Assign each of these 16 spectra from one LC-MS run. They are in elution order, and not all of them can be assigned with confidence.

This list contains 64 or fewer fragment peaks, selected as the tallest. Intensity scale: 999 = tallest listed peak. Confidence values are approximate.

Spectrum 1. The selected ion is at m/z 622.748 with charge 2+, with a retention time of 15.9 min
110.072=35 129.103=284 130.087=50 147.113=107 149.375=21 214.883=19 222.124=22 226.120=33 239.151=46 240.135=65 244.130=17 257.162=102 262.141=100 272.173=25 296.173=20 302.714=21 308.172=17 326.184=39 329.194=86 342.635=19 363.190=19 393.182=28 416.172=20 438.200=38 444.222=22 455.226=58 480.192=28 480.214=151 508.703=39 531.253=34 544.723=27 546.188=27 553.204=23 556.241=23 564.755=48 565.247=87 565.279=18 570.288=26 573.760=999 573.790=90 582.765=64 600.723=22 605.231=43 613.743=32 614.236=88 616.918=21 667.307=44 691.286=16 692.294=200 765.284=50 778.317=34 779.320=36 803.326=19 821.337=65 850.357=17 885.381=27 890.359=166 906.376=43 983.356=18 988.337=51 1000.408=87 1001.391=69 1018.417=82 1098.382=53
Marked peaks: {"y1": 147.113, "y2": 262.141, "b2": 244.130, "b8": 983.356, "b9": 1098.382, "y1-H2O": 129.103, "y1-NH3": 130.087, "y9-H3PO4": 1018.417, "b2-H2O": 226.120, "b8-H3PO4": 885.381, "b9-H3PO4": 1000.408, "precursor-H3PO4 2+": 573.760, "precursor-H2O 2+": 613.743, "precursor-NH3 2+": 614.236}
Plausible peptides:
* KDDS[Phospho]PC[Carbamidomethyl]SLDK: favoured
* KDDSPC[Carbamidomethyl]S[Phospho]LDK: outside chance

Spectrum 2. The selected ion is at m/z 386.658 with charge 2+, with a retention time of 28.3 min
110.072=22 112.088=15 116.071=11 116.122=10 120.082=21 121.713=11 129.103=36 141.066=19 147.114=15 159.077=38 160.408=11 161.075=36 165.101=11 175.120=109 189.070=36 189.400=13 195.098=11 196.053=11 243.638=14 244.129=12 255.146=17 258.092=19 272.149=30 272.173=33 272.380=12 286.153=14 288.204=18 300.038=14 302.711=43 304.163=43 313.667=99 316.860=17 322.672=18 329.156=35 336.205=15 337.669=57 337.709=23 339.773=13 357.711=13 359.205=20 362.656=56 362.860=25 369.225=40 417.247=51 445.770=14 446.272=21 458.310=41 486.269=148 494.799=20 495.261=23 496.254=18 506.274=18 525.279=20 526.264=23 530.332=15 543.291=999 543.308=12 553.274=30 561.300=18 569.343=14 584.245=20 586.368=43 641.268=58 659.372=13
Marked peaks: {"y1": 147.114, "y5": 584.245, "y6": 641.268, "b2": 189.070, "y1-H2O": 129.103, "y5-H3PO4": 486.269, "y5-H3PO4 2+": 243.638, "y6-H3PO4": 543.291, "y6-H3PO4 2+": 272.149, "a2": 161.075, "precursor-H3PO4 2+": 337.669}
Plausible peptides:
* MGNGS[Phospho]VK: uncertain

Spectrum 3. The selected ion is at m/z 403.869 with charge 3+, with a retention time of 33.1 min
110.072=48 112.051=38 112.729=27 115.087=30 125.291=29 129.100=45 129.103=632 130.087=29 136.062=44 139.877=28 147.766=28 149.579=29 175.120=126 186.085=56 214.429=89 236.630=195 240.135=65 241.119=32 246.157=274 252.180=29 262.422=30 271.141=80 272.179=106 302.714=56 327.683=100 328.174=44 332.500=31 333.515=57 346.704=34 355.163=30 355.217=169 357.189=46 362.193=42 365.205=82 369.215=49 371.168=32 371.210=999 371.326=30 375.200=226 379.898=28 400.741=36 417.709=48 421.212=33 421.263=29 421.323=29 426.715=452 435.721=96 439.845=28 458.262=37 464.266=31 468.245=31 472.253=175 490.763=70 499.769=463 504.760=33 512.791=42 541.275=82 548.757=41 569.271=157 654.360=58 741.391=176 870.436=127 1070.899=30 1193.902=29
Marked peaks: {"y1": 175.120, "y2": 246.157, "y3": 375.200, "y4": 472.253, "y4 2+": 236.630, "y9 2+": 548.757, "b4": 458.262, "y3-H2O": 357.189, "y5-H3PO4": 541.275, "y5-H3PO4 2+": 271.141, "y6-H3PO4": 654.360, "y6-H3PO4 2+": 327.683, "y7-H3PO4": 741.391, "y8-H3PO4": 870.436, "y8-H3PO4 2+": 435.721, "y9-H3PO4 2+": 499.769, "b7-H3PO4 2+": 369.215, "precursor-H3PO4 3+": 371.210}
Plausible peptides:
* LKESIS[Phospho]PEAR: secure
PTMs: phosphorylation on S6; Chemical formula: C48H85N14O20P; Cleavages seen: 6 of 9

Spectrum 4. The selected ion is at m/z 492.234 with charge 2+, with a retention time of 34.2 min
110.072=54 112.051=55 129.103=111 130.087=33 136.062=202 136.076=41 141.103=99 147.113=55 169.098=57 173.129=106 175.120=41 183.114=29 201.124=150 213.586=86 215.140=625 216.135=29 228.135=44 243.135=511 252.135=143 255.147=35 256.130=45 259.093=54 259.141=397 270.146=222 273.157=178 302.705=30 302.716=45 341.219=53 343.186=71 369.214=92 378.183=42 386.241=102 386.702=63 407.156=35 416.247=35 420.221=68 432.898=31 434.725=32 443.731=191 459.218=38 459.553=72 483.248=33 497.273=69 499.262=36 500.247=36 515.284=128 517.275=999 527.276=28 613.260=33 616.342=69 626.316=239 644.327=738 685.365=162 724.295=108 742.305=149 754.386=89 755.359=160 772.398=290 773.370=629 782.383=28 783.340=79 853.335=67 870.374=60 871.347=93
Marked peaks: {"y1": 175.120, "y4": 420.221, "y5": 517.275, "y5 2+": 259.141, "y6": 616.342, "y7": 783.340, "y8": 870.374, "b2": 201.124, "y5-H2O": 499.262, "y5-NH3": 500.247, "y7-H3PO4": 685.365, "y7-H3PO4 2+": 343.186, "y8-H3PO4": 772.398, "y8-H3PO4 2+": 386.702, "b2-H2O": 183.114, "b3-H3PO4": 270.146, "b4-H3PO4": 369.214, "a2": 173.129, "int(PGT)": 256.130}
Plausible peptides:
* ISS[Phospho]VPGTSR: secure
PTMs: phosphorylation on S3; Chemical formula: C37H67N12O17P; Cleavages seen: 6 of 8

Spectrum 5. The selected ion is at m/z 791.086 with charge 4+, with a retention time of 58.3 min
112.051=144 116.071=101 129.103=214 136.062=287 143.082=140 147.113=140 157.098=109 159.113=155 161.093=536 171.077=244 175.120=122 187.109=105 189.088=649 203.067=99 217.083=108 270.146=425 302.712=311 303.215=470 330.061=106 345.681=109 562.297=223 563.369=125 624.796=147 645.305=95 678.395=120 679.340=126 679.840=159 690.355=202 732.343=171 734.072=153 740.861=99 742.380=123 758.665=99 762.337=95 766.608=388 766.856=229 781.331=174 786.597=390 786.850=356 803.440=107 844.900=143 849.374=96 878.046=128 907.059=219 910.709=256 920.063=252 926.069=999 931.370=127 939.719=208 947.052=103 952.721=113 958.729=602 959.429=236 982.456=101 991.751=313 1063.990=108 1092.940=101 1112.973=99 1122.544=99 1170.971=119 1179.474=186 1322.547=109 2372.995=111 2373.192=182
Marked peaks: {"y1": 147.113, "y2": 303.215, "y4": 563.369, "y5": 678.395, "y9": 1122.544, "y13 2+": 781.331, "y18 2+": 1112.973, "y23 3+": 910.709, "y24 3+": 939.719, "y25 3+": 958.729, "y26 3+": 991.751, "b2": 189.088, "y1-H2O": 129.103, "y11-H3PO4 2+": 624.796, "y13-H3PO4 2+": 732.343, "y17-H3PO4 2+": 982.456, "y18-H3PO4 2+": 1063.990, "b2-H2O": 171.077, "b3-H2O": 270.146, "a2": 161.093}
Plausible peptides:
* TSVGSSSSDEYKQEDSQGS[Phospho]GEEEDFIRK: probable
* TSVGSSSSDEYKQEDS[Phospho]QGSGEEEDFIRK: outside chance
PTMs: phosphorylation on S19; Chemical formula: C125H194N35O59P; Cleavages seen: 11 of 27

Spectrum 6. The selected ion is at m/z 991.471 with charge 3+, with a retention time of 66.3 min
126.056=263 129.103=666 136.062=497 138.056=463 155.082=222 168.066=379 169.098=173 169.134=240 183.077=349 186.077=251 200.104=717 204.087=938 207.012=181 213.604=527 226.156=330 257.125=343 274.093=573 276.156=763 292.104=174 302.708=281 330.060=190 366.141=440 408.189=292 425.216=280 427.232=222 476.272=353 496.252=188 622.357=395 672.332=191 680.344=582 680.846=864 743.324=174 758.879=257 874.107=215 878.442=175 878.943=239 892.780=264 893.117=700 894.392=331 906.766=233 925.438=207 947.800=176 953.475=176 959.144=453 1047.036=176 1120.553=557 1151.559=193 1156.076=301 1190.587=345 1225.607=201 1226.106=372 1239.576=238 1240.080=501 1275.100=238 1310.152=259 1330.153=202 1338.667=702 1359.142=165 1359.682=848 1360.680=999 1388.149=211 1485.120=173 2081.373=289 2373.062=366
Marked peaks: {"y2": 276.156, "y4": 476.272, "y10": 1120.553, "y13": 1359.682, "y13 2+": 680.344, "y17 2+": 878.442, "b2": 200.104, "b3": 257.125, "b5": 425.216, "b6": 496.252, "y20-NH3 2+": 1047.036, "y24-H3PO4 2+": 1225.607, "b2-NH3": 183.077, "b5-NH3": 408.189, "b10-H3PO4": 894.392, "int(PKPVEA)": 622.357, "y13 2+ M+1": 680.846, "y17 2+ M+1": 878.943, "y24-H3PO4 2+ M+1": 1226.106, "y13 M+1": 1360.680}
Plausible peptides:
* AQGPAAS[Phospho]AEEPKPVEAPAANSDQTVTVKE: probable
PTMs: phosphorylation on S7; Chemical formula: C122H199N34O50P; Cleavages seen: 9 of 28

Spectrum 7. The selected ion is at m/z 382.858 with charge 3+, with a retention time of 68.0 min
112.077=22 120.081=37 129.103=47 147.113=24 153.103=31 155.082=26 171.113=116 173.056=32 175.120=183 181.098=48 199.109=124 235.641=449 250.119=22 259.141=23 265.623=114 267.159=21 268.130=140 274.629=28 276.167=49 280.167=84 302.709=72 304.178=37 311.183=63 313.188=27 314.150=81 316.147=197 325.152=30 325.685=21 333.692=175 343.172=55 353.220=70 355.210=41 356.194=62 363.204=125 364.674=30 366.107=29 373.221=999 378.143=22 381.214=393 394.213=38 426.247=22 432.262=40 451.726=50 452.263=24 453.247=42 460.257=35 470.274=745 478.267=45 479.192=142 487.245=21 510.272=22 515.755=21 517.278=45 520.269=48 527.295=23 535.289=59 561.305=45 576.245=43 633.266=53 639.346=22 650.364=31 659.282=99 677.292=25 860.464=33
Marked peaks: {"y1": 175.120, "y2": 276.167, "y3": 373.221, "y4": 470.274, "y4 2+": 235.641, "b2": 199.109, "b3": 366.107, "b4": 479.192, "b5": 576.245, "b6": 677.292, "y2-NH3": 259.141, "y3-H2O": 355.210, "y3-NH3": 356.194, "y4-H2O": 452.263, "y4-NH3": 453.247, "y6-H2O": 650.364, "y6-H2O 2+": 325.685, "b2-H2O": 181.098, "b3-H3PO4": 268.130, "b4-H3PO4": 381.214, "b5-H3PO4": 478.267, "b6-H2O": 659.282, "a2": 171.113, "int(PS[Phospho]L)": 378.143}
Plausible peptides:
* TPS[Phospho]LPTPPTR: favoured
* T[Phospho]PSLPTPPTR: outside chance

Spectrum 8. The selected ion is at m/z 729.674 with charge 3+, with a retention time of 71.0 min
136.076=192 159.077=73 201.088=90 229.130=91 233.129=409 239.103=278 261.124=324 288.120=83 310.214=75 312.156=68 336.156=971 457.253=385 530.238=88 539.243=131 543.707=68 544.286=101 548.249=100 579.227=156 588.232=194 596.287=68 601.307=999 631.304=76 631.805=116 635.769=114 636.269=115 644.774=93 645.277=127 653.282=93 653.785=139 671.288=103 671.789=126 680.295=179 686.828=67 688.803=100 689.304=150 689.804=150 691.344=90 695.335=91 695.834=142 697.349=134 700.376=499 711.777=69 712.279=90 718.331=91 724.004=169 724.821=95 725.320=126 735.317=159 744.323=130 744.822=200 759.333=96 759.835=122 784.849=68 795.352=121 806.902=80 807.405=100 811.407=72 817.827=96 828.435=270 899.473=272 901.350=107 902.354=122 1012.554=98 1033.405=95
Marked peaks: {"y5": 457.253, "y5 2+": 229.130, "y6": 544.286, "y7": 601.307, "y8": 700.376, "y9": 828.435, "y10": 899.473, "y11": 1012.554, "b10 2+": 588.232, "b11 2+": 644.774, "b12 2+": 680.295, "b13 2+": 744.323, "y9-NH3": 811.407, "y17-H3PO4 2+": 806.902, "b3-H2O": 312.156, "b5-H2O": 596.287, "b9-H2O 2+": 543.707, "b10-H3PO4 2+": 539.243, "b10-H2O 2+": 579.227, "b11-H2O 2+": 635.769, "b12-H3PO4 2+": 631.304, "b12-H2O 2+": 671.288, "b13-H3PO4 2+": 695.335, "b13-H2O 2+": 735.317, "b14-H2O 2+": 784.849, "precursor-NH3 3+": 724.004, "b12-H3PO4 2+ M+1": 631.805, "b11-H2O 2+ M+1": 636.269, "b11 2+ M+1": 645.277, "b12-H2O 2+ M+1": 671.789, "b13-H3PO4 2+ M+1": 695.834, "b13 2+ M+1": 744.822, "y17-H3PO4 2+ M+1": 807.405}
Plausible peptides:
* ESLFHS[Phospho]EHGALAQVGSPGAGR: favoured
* ES[Phospho]LFHSEHGALAQVGSPGAGR: outside chance

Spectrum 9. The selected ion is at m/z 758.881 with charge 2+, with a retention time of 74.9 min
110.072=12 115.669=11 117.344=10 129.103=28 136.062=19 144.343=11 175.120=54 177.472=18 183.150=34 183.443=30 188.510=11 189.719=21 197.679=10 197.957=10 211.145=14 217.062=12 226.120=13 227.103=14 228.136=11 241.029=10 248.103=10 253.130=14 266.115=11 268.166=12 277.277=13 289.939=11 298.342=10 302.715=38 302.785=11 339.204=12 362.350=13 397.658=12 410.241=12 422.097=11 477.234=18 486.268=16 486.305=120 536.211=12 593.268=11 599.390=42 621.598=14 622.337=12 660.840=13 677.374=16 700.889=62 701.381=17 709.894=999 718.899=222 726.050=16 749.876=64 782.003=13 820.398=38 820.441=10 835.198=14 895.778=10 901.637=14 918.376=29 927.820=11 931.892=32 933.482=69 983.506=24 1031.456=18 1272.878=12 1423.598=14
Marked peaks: {"y1": 175.120, "y4": 486.305, "y5": 599.390, "b8": 918.376, "b9": 1031.456, "b8-H3PO4": 820.398, "b9-H3PO4": 933.482, "precursor-H3PO4 2+": 709.894, "precursor-H2O 2+": 749.876, "int(IP-CO)": 183.150, "int(IP)": 211.145, "int(PE)": 227.103}
Plausible peptides:
* [Gln->pyro-Glu]-QVS[Phospho]GPERTIPITR: uncertain
* [Gln->pyro-Glu]-QVSGPERT[Phospho]IPITR: outside chance

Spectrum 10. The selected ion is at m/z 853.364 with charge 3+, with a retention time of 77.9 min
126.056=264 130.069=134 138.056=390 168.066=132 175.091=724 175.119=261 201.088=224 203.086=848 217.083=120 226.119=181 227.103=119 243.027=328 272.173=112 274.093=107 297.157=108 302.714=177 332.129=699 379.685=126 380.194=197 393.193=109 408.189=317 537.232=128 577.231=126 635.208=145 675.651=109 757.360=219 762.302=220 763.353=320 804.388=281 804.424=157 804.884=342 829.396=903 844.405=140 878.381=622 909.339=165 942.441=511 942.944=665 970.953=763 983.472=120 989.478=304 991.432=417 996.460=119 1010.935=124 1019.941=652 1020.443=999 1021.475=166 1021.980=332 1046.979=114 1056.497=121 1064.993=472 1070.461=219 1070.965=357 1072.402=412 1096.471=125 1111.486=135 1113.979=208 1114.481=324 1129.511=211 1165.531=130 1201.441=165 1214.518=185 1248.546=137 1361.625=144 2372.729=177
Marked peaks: {"y1": 175.119, "y3": 393.193, "y15 2+": 878.381, "y17 2+": 991.432, "y18 2+": 1019.941, "y19 2+": 1070.461, "y20 2+": 1113.979, "b2": 203.086, "b3": 332.129, "b6": 577.231, "y9-H3PO4": 996.460, "y10-H3PO4": 1111.486, "y11-H3PO4": 1248.546, "y12-H3PO4": 1361.625, "y15-H3PO4 2+": 829.396, "y17-H3PO4 2+": 942.441, "y18-H3PO4 2+": 970.953, "y18-H2O 2+": 1010.935, "y19-H3PO4 2+": 1021.475, "y20-H3PO4 2+": 1064.993, "y21-H3PO4 2+": 1129.511, "a2": 175.091, "int(AE)": 201.088, "int(ES)": 217.083, "int(PE)": 227.103, "int(PAQ)": 297.157, "y17-H3PO4 2+ M+1": 942.944, "y18 2+ M+1": 1020.443, "y19-H3PO4 2+ M+1": 1021.980, "y19 2+ M+1": 1070.965, "y20 2+ M+1": 1114.481}
Plausible peptides:
* MAESTGPEPAQLHDSAS[Phospho]FTQMSR: uncertain
* MAESTGPEPAQLHDS[Phospho]ASFTQMSR: outside chance
* MAESTGPEPAQLHDSASFT[Phospho]QMSR: outside chance

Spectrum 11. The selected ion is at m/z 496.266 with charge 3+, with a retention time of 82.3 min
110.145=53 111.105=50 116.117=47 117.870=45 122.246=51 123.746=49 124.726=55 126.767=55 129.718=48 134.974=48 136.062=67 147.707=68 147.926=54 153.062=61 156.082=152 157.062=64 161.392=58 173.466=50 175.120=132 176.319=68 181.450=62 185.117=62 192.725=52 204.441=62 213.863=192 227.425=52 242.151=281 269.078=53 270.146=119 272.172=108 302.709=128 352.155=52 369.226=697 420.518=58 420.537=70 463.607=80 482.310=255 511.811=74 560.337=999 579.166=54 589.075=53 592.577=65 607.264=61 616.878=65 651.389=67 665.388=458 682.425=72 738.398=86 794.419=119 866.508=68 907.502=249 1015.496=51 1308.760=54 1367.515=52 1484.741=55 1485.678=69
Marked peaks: {"y1": 175.120, "y2": 272.172, "y3": 369.226, "y3 2+": 185.117, "y4": 482.310, "y6": 682.425, "y8": 866.508, "y9 2+": 511.811, "y10 2+": 560.337, "y11 2+": 616.878, "y12-H3PO4 2+": 651.389, "b2-H3PO4": 157.062, "b3-H3PO4": 270.146, "b8-H3PO4": 794.419, "b9-H3PO4": 907.502, "precursor-H3PO4 3+": 463.607}
Plausible peptides:
* SS[Phospho]LPRPSSILPPR: probable
* S[Phospho]SLPRPSSILPPR: outside chance
PTMs: phosphorylation on S2; Chemical formula: C62H108N19O21P; Cleavages seen: 9 of 12

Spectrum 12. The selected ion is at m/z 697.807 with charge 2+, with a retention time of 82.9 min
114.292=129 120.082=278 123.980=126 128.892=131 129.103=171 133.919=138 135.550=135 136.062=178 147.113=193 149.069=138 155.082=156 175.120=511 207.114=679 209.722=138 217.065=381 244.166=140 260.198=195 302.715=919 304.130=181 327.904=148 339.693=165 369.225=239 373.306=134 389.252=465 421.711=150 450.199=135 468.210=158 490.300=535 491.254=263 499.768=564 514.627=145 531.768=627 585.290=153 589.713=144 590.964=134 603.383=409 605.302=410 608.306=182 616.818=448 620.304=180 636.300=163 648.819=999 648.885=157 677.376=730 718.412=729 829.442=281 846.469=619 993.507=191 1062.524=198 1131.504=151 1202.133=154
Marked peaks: {"y1": 175.120, "y3": 389.252, "y4": 490.300, "y5": 603.383, "y6": 718.412, "y7": 846.469, "y8": 993.507, "y7-NH3": 829.442, "y9-H3PO4": 1062.524, "y9-H3PO4 2+": 531.768, "y10-H3PO4 2+": 605.302, "b3-H3PO4": 304.130, "a2": 207.114, "precursor-H3PO4 2+": 648.819, "Imm-F": 120.082}
Plausible peptides:
* SFS[Phospho]M[Oxidation]QDLTTIR: secure
PTMs: phosphorylation on S3 and oxidation on M4; Chemical formula: C55H92N15O23PS; Cleavages seen: 7 of 10

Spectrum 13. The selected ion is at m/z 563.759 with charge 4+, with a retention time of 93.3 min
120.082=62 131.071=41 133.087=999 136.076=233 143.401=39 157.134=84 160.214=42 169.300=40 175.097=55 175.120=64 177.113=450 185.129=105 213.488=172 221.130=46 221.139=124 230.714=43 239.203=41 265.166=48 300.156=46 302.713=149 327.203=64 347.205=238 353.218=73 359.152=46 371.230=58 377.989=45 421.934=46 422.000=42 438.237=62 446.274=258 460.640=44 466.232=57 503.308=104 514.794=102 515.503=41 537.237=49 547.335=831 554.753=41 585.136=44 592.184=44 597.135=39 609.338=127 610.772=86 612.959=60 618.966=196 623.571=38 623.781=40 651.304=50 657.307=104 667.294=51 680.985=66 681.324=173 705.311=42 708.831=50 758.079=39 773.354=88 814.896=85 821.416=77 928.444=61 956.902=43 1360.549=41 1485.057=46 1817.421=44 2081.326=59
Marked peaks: {"y1": 175.120, "y3": 347.205, "y4": 446.274, "y5": 609.338, "b2": 185.129, "b3": 300.156, "b10 2+": 537.237, "b11 2+": 610.772, "y7-H3PO4": 821.416, "y14-H3PO4 2+": 814.896, "b13-H3PO4 2+": 708.831, "b14-H3PO4 2+": 773.354, "a2": 157.134, "Imm-F": 120.082, "Imm-Y": 136.076}
Plausible peptides:
* IADPEHDHTGFLT[Phospho]EYVATR: secure
PTMs: phosphorylation on T13; Chemical formula: C96H143N26O35P; Cleavages seen: 8 of 18

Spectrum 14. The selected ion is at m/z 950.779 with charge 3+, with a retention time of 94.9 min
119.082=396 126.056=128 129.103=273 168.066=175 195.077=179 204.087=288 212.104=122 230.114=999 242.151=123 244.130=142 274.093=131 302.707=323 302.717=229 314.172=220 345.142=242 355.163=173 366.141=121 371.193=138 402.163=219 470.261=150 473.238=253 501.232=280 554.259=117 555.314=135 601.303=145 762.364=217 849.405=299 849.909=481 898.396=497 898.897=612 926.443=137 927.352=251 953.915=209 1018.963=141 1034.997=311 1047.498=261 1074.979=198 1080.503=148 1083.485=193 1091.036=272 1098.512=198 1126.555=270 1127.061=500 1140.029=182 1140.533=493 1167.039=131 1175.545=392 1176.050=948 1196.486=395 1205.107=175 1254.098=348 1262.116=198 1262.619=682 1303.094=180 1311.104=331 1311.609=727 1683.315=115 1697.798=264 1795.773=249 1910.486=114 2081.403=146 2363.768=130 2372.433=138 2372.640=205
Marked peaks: {"y6": 762.364, "y9": 1047.498, "y15": 1795.773, "y15 2+": 898.396, "y17 2+": 1018.963, "y18 2+": 1083.485, "y19 2+": 1140.029, "y20 2+": 1175.545, "y23 2+": 1311.104, "b2": 230.114, "b3": 345.142, "b4": 402.163, "b5": 501.232, "y1-H2O": 129.103, "y2-H2O": 244.130, "y15-H3PO4": 1697.798, "y15-H3PO4 2+": 849.405, "y16-NH3 2+": 953.915, "y18-NH3 2+": 1074.979, "y19-H3PO4 2+": 1091.036, "y20-H3PO4 2+": 1126.555, "y20-NH3 2+": 1167.039, "y23-H3PO4 2+": 1262.116, "b2-H2O": 212.104, "b6-H2O": 554.259, "a5": 473.238, "int(ALE)": 314.172, "int(EIQ)": 371.193, "y15-H3PO4 2+ M+1": 849.909, "y15 2+ M+1": 898.897, "y20-H3PO4 2+ M+1": 1127.061, "y20 2+ M+1": 1176.050, "y23 2+ M+1": 1311.609}
Plausible peptides:
* TQDGVALEIQPLNS[Phospho]QEGIDNEEKDK: probable
PTMs: phosphorylation on S14; Chemical formula: C115H189N32O50P; Cleavages seen: 10 of 24

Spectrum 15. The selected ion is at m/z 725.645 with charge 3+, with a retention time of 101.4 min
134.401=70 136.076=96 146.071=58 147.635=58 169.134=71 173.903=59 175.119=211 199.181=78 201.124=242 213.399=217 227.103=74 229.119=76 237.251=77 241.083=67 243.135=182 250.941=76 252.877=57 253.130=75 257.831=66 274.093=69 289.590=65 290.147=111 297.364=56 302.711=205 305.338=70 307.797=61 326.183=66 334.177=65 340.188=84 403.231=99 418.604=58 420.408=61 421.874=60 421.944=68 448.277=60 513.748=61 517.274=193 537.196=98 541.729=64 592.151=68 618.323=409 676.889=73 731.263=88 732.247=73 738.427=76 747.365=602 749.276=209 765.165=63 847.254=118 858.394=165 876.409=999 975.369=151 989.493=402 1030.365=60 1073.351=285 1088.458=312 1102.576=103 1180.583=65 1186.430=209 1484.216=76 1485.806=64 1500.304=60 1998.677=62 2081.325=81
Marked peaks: {"y1": 175.119, "y2": 290.147, "y3": 403.231, "y4": 517.274, "y5": 618.323, "y6": 747.365, "y7": 876.409, "y8": 989.493, "y9": 1102.576, "b5": 537.196, "b7": 847.254, "b9": 1073.351, "b10": 1186.430, "y7-H2O": 858.394, "b7-H3PO4": 749.276, "b9-H3PO4": 975.369, "b10-H3PO4": 1088.458, "int(ID-CO)": 201.124, "int(EP)": 227.103, "int(ID)": 229.119, "int(EI)": 243.135, "int(PEI)": 340.188, "Imm-Y": 136.076}
Plausible peptides:
* NSGYDT[Phospho]EPEIIEETNIDR: favoured
* NS[Phospho]GYDTEPEIIEETNIDR: outside chance

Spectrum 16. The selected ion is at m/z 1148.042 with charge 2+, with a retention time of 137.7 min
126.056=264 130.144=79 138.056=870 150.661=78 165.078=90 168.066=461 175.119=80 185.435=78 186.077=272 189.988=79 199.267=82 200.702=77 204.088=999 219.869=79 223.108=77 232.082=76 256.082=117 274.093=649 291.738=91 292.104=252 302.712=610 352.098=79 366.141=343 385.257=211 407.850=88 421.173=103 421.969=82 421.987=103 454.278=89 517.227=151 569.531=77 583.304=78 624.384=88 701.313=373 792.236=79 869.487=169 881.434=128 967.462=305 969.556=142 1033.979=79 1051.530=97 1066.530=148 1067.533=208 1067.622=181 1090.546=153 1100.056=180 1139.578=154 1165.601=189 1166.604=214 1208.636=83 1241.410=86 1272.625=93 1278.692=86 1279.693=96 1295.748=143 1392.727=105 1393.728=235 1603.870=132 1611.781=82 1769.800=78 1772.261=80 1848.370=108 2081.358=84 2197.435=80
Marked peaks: {"y1": 175.119, "y3": 385.257, "y9": 967.462, "y10": 1066.530, "y11": 1165.601, "y11 2+": 583.304, "y12": 1278.692, "y13": 1392.727, "y4-H3PO4": 454.278, "y6-H3PO4": 624.384, "y9-H3PO4": 869.487, "y11-H3PO4": 1067.622, "b4-H3PO4": 421.173, "y11 M+1": 1166.604, "y12 M+1": 1279.693}
Plausible peptides:
* S[Phospho]YSTSSPINIVVSSAGLS[Phospho]PIR: uncertain
* SYSTSS[Phospho]PINIVVSSAGLS[Phospho]PIR: outside chance
* SYS[Phospho]TSSPINIVVSSAGLS[Phospho]PIR: outside chance
* SYSTS[Phospho]SPINIVVSSAGLS[Phospho]PIR: outside chance

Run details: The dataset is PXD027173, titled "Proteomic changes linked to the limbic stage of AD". The biological source of the sample is Homo sapiens. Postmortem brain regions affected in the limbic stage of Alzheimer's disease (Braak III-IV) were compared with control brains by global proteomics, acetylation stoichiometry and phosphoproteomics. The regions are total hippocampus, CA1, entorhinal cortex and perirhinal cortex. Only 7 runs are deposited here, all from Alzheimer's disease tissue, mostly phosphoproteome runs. Recorded for this sample: material: brain tissue, perirhinal cortex; clinical group: Alzheimer's disease (Braak stage III-IV); extract: Fe(III)-IMAC phosphopeptide enrichment. Digestion: trypsin. Acquisition details: instrument Q Exactive HF, fragmentation HCD.